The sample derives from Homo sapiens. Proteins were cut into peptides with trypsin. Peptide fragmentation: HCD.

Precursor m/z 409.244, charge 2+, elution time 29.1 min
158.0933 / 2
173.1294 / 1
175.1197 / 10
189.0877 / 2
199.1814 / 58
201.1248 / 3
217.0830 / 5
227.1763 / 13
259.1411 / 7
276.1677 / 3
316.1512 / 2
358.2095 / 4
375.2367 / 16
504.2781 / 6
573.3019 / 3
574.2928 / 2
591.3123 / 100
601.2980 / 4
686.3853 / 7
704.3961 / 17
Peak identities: y1 +R = 175.1197, y2 +T = 276.1677, y3 +V = 375.2367, y4 +E = 504.2781, y5 +S = 591.3123, y6 +L = 704.3961, b2 +IL = 227.1763, y1-NH3 = 158.0933, y2-NH3 = 259.1411, y3-NH3 = 358.2095, y5-H2O = 573.3019, y6-H2O = 686.3853, a2 = 199.1814, int LS-CO = 173.1294, int SE-CO = 189.0877, int LS = 201.1248, int SE = 217.0830, int SEV = 316.1512
Potential peptides:
* ILSEVTR [99%]
Modifications: none | Elemental formula: C35H64N10O12 | Calculated monoisotopic mass: 816.4705 Da | Explained intensity: 98% | Protein: Cerebral dopamine neurotrophic factor (CDNF, Q49AH0) | Residues: 95-101 | Precursor neutral mass: 816.473 Da